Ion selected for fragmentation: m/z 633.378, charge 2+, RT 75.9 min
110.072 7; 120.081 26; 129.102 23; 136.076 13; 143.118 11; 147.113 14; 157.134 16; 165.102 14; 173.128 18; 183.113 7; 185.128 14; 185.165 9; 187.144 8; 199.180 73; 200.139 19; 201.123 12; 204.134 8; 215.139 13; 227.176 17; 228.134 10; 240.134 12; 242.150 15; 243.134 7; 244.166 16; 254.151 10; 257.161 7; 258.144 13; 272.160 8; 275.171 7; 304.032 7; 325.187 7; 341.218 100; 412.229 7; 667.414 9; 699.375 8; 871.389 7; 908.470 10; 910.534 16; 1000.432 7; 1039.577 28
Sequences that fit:
* IIEGSVVNIPPK - 99%
Modified residues: none
Elemental formula: C58H100N14O17
Share of listed intensity explained: 56%
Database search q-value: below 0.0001
Protein match: ATP-dependent Clp protease ATP-binding subunit ClpX (clpX, A0AAI8ML48)
Measured neutral mass: 1264.741 Da
Residues whose order the peaks leave open: G4-V6, V7-I9
Assigned peaks:
110.072 7 none; 120.081 26 none; 129.102 23 y1-H2O+; 136.076 13 none; 143.118 11 none; 147.113 14 y1+; 157.134 16 none; 165.102 14 none; 173.128 18 none; 183.113 7 none; 185.128 14 none; 185.165 9 none; 187.144 8 none; 199.180 73 a2+; 200.139 19 int. NI-CO; 201.123 12 none; 204.134 8 none; 215.139 13 int. IE-CO; 227.176 17 b2+; 228.134 10 int. NI; 240.134 12 none; 242.150 15 none; 243.134 7 int. IE; 244.166 16 y2+; 254.151 10 none; 257.161 7 none; 258.144 13 none; 272.160 8 none; 275.171 7 none; 304.032 7 none; 325.187 7 int. NIP; 341.218 100 y3+; 412.229 7 none; 667.414 9 y6+; 699.375 8 none; 871.389 7 none; 908.470 10 none; 910.534 16 y9+; 1000.432 7 none; 1039.577 28 y10+

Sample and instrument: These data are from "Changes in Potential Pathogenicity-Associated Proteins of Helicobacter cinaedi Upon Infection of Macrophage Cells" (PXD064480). The sample was sourced from Helicobacter cinaedi CCUG 18818 = ATCC BAA-847. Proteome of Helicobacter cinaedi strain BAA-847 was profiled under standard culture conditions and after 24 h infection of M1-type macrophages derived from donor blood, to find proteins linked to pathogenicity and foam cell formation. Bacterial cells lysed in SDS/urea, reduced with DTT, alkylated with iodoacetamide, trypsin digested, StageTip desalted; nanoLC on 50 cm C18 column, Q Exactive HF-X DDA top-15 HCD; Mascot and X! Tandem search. Recorded for this sample: strain: ATCC BAA-847. The digesting enzyme was trypsin.